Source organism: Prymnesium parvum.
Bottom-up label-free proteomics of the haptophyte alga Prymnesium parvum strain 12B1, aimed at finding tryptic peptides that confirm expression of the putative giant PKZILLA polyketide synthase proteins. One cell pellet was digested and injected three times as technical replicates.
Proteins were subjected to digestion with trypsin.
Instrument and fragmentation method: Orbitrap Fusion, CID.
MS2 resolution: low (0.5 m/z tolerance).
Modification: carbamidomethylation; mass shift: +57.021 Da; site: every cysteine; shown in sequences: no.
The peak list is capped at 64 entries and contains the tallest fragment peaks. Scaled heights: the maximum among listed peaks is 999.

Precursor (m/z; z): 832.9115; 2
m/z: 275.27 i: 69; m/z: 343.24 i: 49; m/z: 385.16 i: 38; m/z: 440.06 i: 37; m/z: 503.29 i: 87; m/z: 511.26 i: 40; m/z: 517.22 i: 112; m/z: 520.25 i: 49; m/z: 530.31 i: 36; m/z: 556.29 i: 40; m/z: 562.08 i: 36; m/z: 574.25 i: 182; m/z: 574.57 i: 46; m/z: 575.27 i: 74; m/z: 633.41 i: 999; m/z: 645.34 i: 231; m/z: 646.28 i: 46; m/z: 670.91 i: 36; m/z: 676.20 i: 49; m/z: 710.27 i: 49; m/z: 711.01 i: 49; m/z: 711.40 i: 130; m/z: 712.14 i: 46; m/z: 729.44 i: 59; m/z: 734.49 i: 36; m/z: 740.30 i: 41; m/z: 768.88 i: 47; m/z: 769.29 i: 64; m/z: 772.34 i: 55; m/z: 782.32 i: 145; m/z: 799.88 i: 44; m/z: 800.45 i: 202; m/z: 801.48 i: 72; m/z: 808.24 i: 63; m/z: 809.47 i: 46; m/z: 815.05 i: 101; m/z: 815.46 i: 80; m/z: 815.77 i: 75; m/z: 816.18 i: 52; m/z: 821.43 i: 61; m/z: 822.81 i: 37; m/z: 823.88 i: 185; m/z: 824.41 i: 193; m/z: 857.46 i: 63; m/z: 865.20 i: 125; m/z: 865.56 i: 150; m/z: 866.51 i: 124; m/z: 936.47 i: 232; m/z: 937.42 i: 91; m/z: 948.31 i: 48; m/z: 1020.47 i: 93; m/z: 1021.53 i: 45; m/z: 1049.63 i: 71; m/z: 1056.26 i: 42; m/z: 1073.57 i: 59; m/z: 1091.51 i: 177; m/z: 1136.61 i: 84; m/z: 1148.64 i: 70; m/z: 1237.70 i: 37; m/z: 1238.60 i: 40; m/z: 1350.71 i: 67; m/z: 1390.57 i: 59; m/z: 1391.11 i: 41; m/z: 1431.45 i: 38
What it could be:
* DAQLTSLAGYAGGNAGAK [confident, 99%]
Chemical formula: C70H113N21O26
Monoisotopic mass: 1663.8166 Da
Error: -4.9 ppm
Intensity explained: 48%
Backbone bonds with an ion: 11 of 17
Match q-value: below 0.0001
Source protein: peptide-methionine (S)-S-oxide reductase (AB1Y20_009770, A0AB34K5G6)
Residues: 87-104
Order taken from the database: D1-Q3, G13-A15, G16-K18
Fragment matches: 275.27 -> y3, 511.26 -> b5-H2O, 517.22 -> y6, 556.29 -> y7-H2O, 574.25 -> y7, 645.34 -> y8, 646.28 -> y8 M+1, 711.40 -> b7-H2O, 729.44 -> b7, 772.34 -> a8, 782.32 -> b8-H2O, 800.45 -> b8, 801.48 -> b8 M+1, 823.88 -> p-H2O 2+, 857.46 -> b9, 865.56 -> y10, 936.47 -> y11, 937.42 -> y11 M+1, 1020.47 -> b10, 1021.53 -> b10 M+1, 1049.63 -> y12, 1073.57 -> b11-H2O, 1091.51 -> b11, 1136.61 -> y13, 1148.64 -> b12, 1237.70 -> y14, 1350.71 -> y15, 1390.57 -> b15